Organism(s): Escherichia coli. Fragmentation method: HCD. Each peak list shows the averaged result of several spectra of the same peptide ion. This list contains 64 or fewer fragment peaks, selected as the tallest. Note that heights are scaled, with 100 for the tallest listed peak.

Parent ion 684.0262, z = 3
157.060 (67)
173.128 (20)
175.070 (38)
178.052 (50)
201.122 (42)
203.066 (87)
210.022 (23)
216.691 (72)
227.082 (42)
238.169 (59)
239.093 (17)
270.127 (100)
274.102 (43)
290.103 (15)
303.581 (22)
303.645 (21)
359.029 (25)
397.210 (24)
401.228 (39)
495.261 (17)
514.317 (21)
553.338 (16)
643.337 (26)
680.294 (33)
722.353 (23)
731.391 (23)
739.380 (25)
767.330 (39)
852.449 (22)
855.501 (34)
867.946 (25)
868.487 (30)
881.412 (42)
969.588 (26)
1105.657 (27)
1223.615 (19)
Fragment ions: {"y2 +SK[+4.0251]": 238.169, "y3 +Y": 401.228, "y3++": 201.122, "y4 +L": 514.317, "y5 +E": 643.337, "y7 +IV": 855.501, "y9 +HL": 1105.657, "y9++": 553.338, "y12++ +INE": 731.391, "y15++ +SAD": 867.946, "b2 +SD": 203.066, "a2": 175.070, "int(SAD)": 274.102}
Call: SDLSADINEHLIVELYSK[+4.0251]
Estimated probability: 99%
Share of listed intensity explained: 38%; Cleavages seen: 9 of 17; Protein: Small ribosomal subunit protein uS4 (rpsD, P0A7V8); Organism: Escherichia coli; Residues whose order the peaks leave open: S1-D2, S4-D6, I7-E9, H10-L11, I12-V13, S17-K18